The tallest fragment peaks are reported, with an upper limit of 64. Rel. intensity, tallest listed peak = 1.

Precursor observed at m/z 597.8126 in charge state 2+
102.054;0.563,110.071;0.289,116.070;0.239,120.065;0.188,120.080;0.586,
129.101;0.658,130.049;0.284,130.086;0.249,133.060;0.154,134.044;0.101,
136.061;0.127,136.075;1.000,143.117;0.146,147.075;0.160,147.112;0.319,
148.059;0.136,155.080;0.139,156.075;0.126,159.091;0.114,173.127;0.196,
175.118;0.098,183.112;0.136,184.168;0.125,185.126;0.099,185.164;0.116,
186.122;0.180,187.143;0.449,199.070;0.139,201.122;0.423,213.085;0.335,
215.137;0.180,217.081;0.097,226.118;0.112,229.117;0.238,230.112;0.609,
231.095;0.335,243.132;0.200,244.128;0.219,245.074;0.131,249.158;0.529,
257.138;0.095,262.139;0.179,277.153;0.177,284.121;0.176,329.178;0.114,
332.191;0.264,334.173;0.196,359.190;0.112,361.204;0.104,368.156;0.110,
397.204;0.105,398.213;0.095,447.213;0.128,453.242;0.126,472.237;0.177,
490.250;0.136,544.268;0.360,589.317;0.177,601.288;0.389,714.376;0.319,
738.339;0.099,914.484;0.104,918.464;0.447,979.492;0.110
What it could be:
1. IYGFLGPN[Deamidated]GAGK - firm, 98%
Mods: deamidation on N8
Calculated mass: 1193.6081 Da
Backbone bonds with an ion: 8 of 11
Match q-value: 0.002
Order not fixed by the main ion series: I1-Y2, G9-G11
Assignments: immonium F (120.080), y(1)-H2O (129.101), y(1)-NH3 (130.086), immonium Y (136.075), y(1) (147.112), y(2)-H2O (186.122), a(2) (249.158), b(2) (277.153), y(4) (332.191), b(3) (334.173), int YGF (368.156), y(5) (447.213), y(6) (544.268), y(7) (601.288), y(8) (714.376), y(10) (918.464)

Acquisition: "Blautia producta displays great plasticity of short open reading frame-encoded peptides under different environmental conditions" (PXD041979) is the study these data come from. Sample source (organism): Blautia producta ATCC 27340 = DSM 2950. Proteolysis: trypsin. Fragment ions were generated by HCD.